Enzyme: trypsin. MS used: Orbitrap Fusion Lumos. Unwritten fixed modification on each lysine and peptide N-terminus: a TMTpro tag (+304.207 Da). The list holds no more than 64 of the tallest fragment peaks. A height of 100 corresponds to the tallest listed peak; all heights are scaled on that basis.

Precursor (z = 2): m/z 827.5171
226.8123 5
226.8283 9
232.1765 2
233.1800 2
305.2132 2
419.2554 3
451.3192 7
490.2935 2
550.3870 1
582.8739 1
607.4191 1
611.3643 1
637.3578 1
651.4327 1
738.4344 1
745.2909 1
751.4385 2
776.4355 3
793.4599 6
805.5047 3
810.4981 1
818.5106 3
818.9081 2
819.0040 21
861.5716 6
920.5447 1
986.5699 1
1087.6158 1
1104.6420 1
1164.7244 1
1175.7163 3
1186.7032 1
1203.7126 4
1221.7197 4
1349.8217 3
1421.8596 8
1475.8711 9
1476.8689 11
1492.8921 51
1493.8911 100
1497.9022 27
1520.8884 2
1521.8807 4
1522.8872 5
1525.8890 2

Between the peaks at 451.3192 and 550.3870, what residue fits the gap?
Spacing 99.0678 -> valine (V), residue mass 99.0684.

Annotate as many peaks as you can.
451.3192 = y1 +K, 550.3870 = y2 +V, 651.4327 = y3 +T, 861.5716 = y5 +PL, 1164.7244 = y7 +FR, 582.8739 = y7(2+), 419.2554 = b1 +N, 490.2935 = b2 +A, 637.3578 = b3 +F, 793.4599 = b4 +R, 1104.6420 = b7 +PLT, 1203.7126 = b8 +V, 776.4355 = b4-NH3, 986.5699 = b6-NH3, 1087.6158 = b7-NH3, 1175.7163 = a8, 818.5106 = precursor-H2O(2+), 819.0040 = precursor-NH3(2+), 305.2132 = intact tag

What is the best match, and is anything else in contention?
NAFRPLTVK
Chance of being right: 0.99

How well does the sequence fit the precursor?
The error is -1.6 ppm relative to the theoretical m/z of 827.5184.

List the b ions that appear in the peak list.
b1, b2, b3, b4, b7 and b8.

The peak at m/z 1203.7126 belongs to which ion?
It is b8 at m/z 1203.7126: the first 8 residues (NAFRPLTV), charge 1+.

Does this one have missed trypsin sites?
No missed sites.